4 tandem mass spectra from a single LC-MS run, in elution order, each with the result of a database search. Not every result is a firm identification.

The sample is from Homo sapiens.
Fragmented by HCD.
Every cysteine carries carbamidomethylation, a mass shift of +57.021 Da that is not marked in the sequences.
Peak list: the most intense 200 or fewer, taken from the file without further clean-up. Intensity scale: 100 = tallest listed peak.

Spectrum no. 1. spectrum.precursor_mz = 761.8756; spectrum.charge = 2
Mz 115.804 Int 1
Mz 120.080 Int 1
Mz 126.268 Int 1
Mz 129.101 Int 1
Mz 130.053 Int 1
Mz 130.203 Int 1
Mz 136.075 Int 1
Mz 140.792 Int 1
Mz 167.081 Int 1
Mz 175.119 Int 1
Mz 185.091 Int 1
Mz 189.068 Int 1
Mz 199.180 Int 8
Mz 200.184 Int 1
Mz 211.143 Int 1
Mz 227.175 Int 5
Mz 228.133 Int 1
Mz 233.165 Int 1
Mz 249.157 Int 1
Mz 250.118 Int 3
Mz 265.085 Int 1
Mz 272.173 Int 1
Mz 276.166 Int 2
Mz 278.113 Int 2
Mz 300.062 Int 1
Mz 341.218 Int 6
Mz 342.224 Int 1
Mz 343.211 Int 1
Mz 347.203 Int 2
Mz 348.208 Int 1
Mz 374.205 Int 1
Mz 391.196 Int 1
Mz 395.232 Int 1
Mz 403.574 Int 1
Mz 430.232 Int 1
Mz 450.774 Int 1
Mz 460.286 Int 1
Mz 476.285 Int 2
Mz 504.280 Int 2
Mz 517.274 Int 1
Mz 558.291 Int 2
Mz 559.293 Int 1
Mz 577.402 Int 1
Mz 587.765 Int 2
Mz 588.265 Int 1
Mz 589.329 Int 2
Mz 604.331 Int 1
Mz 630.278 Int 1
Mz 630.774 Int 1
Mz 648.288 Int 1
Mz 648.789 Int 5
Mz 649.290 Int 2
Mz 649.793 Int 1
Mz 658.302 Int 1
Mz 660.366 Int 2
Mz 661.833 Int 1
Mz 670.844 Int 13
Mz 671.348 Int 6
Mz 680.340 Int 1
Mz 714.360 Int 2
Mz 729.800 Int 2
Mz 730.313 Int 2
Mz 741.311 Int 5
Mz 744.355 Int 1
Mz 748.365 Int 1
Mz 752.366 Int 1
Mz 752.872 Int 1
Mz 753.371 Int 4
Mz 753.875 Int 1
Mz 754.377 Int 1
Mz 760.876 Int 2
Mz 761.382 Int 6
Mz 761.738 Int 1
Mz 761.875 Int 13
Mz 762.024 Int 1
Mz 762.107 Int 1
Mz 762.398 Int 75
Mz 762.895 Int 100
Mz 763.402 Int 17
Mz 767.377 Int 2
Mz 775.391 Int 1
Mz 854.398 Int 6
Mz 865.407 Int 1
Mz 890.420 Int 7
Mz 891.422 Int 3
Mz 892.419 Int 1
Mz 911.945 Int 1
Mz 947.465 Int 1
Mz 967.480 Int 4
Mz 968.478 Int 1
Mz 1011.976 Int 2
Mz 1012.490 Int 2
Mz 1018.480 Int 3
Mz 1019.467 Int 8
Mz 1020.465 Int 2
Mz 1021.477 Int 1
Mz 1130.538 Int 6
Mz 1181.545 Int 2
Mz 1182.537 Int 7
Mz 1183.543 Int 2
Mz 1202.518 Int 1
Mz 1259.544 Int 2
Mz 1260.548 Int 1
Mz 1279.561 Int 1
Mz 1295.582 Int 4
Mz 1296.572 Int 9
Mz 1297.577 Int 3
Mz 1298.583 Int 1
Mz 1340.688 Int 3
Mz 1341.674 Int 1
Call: LINYQ[+0.9840]DDAELATR
Probability correct: 0.60
Close rivals: LINYQDDAELATR via the M+1 peak 0.30
Matched peaks, taking the likeliest candidate: p++ at 761.875 | y11 at 1296.572 | y9 at 1019.467 | a2 at 199.180 | y8 at 890.420 | y10 at 1182.537 | b3 at 341.218 | b2 at 227.175 | y11++ at 648.789 | y11 M+1 at 1297.577 | y8 M+1 at 891.422 | int. NY-CO at 250.118 | int. NY at 278.113 | y3 at 347.203 | y10 M+1 at 1183.543 | y9 M+1 at 1020.465 | y2 at 276.166 | a4 at 476.285 | b4 at 504.280 | y5 at 589.329 | y11++ M+1 at 649.290 | y6 at 660.366 | y1 at 175.119 | y7 at 775.391 | y11 M+2 at 1298.583 | p-H2O++ at 752.872 | y4 at 460.286 | y9 M+2 at 1021.477 | y8 M+2 at 892.419 | a2 M+1 at 200.184 | y11++ M+2 at 649.793 | int. IN at 228.133 | b3 M+1 at 342.224 | imm(Y) at 136.075 | int. INY at 391.196 | y3 M+1 at 348.208

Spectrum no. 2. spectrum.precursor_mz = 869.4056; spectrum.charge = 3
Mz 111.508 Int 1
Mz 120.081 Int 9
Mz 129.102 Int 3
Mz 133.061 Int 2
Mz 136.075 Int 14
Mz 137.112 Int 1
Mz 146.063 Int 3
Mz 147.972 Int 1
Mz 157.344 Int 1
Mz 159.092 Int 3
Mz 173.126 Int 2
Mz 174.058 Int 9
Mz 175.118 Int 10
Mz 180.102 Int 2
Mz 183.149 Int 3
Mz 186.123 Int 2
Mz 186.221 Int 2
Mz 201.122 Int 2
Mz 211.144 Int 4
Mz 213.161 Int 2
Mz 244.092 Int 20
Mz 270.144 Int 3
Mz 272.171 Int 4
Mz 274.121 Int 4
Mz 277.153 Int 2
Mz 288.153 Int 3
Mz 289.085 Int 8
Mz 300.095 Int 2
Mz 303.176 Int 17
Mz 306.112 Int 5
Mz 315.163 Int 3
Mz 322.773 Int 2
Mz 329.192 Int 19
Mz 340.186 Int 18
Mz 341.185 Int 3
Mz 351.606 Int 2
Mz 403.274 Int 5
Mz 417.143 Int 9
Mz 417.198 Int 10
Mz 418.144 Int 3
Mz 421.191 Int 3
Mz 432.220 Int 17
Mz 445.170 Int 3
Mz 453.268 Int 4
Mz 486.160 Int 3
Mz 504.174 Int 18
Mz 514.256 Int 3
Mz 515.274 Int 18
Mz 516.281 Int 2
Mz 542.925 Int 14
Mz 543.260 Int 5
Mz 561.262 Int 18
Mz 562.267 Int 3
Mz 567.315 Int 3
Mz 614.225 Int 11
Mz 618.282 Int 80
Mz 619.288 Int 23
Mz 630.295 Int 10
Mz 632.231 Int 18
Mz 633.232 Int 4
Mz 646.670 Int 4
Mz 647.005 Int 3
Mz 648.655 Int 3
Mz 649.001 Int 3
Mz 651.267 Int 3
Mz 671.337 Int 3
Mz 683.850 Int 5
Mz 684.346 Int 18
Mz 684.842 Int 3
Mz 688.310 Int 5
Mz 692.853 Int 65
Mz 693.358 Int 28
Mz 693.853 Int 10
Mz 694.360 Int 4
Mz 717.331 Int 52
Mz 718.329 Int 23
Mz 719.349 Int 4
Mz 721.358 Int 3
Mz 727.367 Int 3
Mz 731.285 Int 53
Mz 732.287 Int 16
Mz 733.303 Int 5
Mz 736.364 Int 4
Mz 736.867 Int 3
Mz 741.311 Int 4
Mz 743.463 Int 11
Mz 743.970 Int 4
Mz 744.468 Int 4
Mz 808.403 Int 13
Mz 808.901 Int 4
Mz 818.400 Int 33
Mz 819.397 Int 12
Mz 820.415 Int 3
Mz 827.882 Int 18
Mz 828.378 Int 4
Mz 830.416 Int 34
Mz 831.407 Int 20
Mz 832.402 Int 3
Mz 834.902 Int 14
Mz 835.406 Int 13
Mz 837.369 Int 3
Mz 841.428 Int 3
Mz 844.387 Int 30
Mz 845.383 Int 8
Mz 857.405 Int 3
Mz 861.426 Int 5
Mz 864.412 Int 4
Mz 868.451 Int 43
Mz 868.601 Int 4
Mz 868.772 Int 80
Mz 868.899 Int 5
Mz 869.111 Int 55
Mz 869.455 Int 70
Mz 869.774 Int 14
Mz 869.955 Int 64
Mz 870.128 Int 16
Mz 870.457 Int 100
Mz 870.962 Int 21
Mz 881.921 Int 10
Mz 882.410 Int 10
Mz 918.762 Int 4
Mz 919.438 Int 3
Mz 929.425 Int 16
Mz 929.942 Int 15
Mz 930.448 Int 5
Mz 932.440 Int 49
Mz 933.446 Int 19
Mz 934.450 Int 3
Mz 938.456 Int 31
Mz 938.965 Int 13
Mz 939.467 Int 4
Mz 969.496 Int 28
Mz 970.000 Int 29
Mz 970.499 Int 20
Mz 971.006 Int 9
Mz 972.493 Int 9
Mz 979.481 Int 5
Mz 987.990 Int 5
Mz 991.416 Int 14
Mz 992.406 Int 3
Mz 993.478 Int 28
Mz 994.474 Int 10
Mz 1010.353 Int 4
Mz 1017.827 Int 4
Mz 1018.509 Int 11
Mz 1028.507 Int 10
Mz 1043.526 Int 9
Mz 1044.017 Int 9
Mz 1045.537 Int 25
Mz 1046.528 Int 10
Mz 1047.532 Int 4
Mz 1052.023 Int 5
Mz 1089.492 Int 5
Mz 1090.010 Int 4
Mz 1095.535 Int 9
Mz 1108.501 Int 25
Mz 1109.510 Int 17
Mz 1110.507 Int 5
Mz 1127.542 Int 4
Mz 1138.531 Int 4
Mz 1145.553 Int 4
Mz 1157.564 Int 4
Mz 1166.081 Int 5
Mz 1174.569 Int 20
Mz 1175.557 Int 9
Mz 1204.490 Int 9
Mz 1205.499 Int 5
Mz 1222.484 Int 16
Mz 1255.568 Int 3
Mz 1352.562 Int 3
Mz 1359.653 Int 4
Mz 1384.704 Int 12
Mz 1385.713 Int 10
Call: [+43.0058]-MNQSQVLM[+15.9949]SGSPLELNSLGEEQR
Probability correct: 0.99
Close rivals: n/a
Order not shown by the fragments: M1-Q3, S9-G10, P12-L13, S17-L18
Matched peaks: y5 at 618.282 | y12++ at 692.853 | y8 at 932.440 | y7 at 818.400 | y17++ at 938.456 | b7 at 844.387 | y12++ M+1 at 693.358 | y9 at 1045.537 | y5 M+1 at 619.288 | y10 at 1174.569 | y8 M+1 at 933.446 | y12-NH3++ at 684.346 | int. PLE at 340.186 | y4 at 561.262 | y2 at 303.176 | y3 at 432.220 | y17-NH3++ at 929.942 | b8 at 991.416 | y17++ M+1 at 938.965 | y15++ at 808.403 | y12 at 1384.704 | y7 M+1 at 819.397 | b5-H2O at 614.225 | y12 M+1 at 1385.713 | y9-NH3 at 1028.507 | y1 at 175.118 | y16++ at 881.921 | b11-H2O at 1204.490 | y20++ at 1095.535 | y17-NH3++ M+1 at 930.448 | y19++ at 1052.023 | y18-NH3++ at 979.481 | b11-H2O M+1 at 1205.499 | y12-H2O++ at 683.850 | y18++ at 987.990 | y17++ M+2 at 939.467 | int. PL at 211.144 | y13++ at 736.364 | y15++ M+1 at 808.901 | int. PLEL at 453.268 | b12-CH4SO at 1255.568 | y4 M+1 at 562.267 | y13++ M+1 at 736.867 | y13-H2O++ at 727.367 | int. PLELN at 567.315 | y8 M+2 at 934.450 | y12-NH3++ M+1 at 684.842 | int. SQV at 315.163 | int. PL-CO at 183.149 | y9-H2O++ at 514.256 | int. VL at 213.161 | int. SL at 201.122 | int. SL-CO at 173.126

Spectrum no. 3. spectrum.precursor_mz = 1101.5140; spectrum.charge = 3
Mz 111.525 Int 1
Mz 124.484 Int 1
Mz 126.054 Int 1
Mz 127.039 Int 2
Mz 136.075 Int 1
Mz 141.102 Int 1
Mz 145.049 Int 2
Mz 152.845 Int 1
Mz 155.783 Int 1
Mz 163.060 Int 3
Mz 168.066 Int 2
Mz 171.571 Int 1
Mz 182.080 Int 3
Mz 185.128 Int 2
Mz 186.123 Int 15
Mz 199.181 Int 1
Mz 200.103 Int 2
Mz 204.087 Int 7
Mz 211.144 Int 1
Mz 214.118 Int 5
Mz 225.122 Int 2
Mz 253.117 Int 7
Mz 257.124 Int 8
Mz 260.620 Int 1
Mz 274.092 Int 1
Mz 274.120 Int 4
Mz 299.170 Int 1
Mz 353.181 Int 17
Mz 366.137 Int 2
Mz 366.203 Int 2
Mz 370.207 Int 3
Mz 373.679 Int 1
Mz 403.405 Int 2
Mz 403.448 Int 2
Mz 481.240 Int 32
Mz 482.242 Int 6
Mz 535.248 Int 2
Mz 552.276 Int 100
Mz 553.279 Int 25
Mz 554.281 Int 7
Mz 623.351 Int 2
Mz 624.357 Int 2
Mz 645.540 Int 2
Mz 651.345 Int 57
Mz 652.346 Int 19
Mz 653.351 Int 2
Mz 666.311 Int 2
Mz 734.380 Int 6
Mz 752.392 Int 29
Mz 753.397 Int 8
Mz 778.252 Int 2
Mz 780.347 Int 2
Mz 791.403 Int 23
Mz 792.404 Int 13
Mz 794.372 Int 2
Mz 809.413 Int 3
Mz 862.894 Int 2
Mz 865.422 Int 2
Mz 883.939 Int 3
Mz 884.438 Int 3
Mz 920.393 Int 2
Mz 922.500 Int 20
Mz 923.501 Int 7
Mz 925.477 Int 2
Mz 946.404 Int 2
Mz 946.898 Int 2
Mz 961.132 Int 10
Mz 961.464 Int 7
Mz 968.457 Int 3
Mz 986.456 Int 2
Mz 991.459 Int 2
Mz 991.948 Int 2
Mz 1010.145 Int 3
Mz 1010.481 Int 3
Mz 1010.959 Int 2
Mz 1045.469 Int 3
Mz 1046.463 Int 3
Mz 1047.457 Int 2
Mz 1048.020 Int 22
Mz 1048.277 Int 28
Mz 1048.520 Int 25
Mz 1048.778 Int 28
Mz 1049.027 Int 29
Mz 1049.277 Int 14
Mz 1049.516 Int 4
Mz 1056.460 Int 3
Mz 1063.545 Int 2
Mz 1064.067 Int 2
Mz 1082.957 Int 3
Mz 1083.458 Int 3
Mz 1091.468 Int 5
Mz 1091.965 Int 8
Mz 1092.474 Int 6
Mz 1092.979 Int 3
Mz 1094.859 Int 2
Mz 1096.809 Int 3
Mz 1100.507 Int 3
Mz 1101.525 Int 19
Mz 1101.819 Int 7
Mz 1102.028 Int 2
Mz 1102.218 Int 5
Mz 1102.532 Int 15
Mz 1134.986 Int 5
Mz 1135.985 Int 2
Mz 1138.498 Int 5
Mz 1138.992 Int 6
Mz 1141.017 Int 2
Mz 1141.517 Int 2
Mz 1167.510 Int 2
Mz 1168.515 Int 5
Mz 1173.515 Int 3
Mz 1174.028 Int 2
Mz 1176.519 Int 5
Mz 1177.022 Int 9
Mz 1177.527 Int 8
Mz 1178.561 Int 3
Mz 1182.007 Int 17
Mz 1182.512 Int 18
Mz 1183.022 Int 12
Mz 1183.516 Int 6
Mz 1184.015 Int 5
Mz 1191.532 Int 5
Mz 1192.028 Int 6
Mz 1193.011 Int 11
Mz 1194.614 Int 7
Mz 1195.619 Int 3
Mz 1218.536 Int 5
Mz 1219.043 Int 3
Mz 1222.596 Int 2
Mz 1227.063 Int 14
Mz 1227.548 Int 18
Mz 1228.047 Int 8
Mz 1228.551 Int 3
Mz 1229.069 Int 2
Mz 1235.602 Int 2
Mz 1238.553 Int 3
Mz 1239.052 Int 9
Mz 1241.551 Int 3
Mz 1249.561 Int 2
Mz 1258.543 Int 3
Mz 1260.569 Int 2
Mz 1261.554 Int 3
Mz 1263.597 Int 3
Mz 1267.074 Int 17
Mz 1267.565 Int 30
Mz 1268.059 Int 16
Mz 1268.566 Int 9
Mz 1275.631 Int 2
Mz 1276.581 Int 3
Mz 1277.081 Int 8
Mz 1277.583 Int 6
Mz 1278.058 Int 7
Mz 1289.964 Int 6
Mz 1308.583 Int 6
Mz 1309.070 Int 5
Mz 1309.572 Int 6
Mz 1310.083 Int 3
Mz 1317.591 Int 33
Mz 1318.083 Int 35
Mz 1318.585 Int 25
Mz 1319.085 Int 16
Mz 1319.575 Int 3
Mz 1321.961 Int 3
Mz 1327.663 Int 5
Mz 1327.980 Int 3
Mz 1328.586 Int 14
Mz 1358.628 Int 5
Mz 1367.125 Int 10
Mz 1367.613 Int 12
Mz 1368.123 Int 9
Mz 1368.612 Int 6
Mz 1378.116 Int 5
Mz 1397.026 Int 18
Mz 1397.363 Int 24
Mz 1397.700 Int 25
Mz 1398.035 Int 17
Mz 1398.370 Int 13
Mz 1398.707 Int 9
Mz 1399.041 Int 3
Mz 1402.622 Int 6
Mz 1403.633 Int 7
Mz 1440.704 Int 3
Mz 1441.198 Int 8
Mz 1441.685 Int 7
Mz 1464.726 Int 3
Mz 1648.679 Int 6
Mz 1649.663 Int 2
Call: QLQQAVTGISNAAQATASDDASQHQGGGGGELAY via the M+1 peak
Probability correct: 0.90
Close rivals: n/a
Order not shown by the fragments: Q1-Q3, N11-Q14, A15-A17, S18-A21, H24-Q25, G30-E31
Matched peaks: y5 at 552.276 | b6-NH3 at 651.345 | y28++ M+1 at 1318.083 | y28++ at 1317.591 | b4-NH3 at 481.240 | y27++ M+1 at 1267.565 | b7-NH3 at 752.392 | y28++ M+2 at 1318.585 | y5 M+1 at 553.279 | b9-NH3 at 922.500 | b6-NH3 M+1 at 652.346 | y25++ M+1 at 1182.512 | y25++ at 1182.007 | y27++ at 1267.074 | b3-NH3 at 353.181 | y28++ M+3 at 1319.085 | y27++ M+2 at 1268.059 | y25++ M+2 at 1183.022 | y29++ at 1367.125 | y26++ M+1 at 1239.052 | y27++ M+3 at 1268.566 | b7-NH3 M+1 at 753.397 | int. QQ at 257.124 | b12-NH3 at 1194.614 | y5 M+2 at 554.281 | b9-NH3 M+1 at 923.501 | y2 at 253.117 | y25++ M+3 at 1183.516 | b4-NH3 M+1 at 482.242 | y24++ M+1 at 1138.992 | y30++ at 1402.622 | y28-H2O++ at 1308.583 | y17 at 1648.679 | y29-NH3++ at 1358.628 | y24++ at 1138.498 | y1 at 182.080 | b8-NH3 at 809.413 | y11 at 1045.469 | b15-NH3 at 1464.726 | y12 at 1173.515 | y26++ at 1238.553 | b12-NH3 M+1 at 1195.619 | y27-NH3++ at 1258.543 | b3 at 370.207 | int. LA at 185.128 | y3 at 366.203 | y20++ M+1 at 946.898 | y13 at 1260.569 | y9 at 780.347 | b6-NH3 M+2 at 653.351 | y20++ at 946.404 | y7 at 666.311 | int. QA at 200.103 | b2-NH3 at 225.122 | imm(Y) at 136.075 | int. QAV at 299.170

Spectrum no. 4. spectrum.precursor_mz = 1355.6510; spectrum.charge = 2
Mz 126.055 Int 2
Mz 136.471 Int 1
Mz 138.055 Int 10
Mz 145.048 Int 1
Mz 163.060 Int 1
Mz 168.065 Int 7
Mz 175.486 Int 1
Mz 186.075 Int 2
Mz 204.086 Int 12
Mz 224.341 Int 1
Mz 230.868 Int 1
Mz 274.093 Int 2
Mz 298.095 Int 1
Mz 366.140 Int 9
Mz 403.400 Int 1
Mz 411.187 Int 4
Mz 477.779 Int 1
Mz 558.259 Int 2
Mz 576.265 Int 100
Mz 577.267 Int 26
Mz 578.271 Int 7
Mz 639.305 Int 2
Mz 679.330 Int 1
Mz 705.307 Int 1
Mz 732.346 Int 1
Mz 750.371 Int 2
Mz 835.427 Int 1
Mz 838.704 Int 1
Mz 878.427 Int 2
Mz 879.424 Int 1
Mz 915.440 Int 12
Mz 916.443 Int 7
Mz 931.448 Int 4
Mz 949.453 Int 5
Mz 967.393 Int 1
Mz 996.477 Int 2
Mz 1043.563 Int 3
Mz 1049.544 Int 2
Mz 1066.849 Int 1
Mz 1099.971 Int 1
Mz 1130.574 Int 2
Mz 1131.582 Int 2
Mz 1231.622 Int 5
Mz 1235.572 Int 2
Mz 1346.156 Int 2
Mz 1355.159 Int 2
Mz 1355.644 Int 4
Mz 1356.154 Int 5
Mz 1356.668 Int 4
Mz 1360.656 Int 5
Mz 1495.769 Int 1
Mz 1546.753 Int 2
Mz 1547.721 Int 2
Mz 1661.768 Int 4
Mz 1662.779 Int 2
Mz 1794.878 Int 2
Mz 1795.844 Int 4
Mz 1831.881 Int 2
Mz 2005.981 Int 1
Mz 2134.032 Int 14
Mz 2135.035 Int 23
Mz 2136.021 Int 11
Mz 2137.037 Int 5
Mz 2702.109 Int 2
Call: AEYTLTAQAVDWETSKPLEPPSEF via the M+1 peak
Probability correct: 0.90
Close rivals: n/a
Order not shown by the fragments: A1-T6, S15-K16, P17-L18, P20-F24
Matched peaks: y5 at 576.265 | y5 M+1 at 577.267 | b19 M+1 at 2135.035 | b19 at 2134.032 | y8 at 915.440 | b19 M+2 at 2136.021 | y8 M+1 at 916.443 | y5 M+2 at 578.271 | y12 at 1360.656 | b19 M+3 at 2137.037 | y11 at 1231.622 | b9 at 949.453 | y14 at 1661.768 | int. EPPS at 411.187 | b9-H2O at 931.448 | b7 at 750.371 | b16 at 1794.878 | p++ at 1355.159 | y14 M+1 at 1662.779 | y16 at 1831.881 | y13 at 1546.753 | b8 at 878.427 | p-H2O++ at 1346.156 | y10 at 1130.574 | y10 M+1 at 1131.582 | y5-H2O at 558.259 | b7-H2O at 732.346 | y6 at 705.307 | b8 M+1 at 879.424 | b6 at 679.330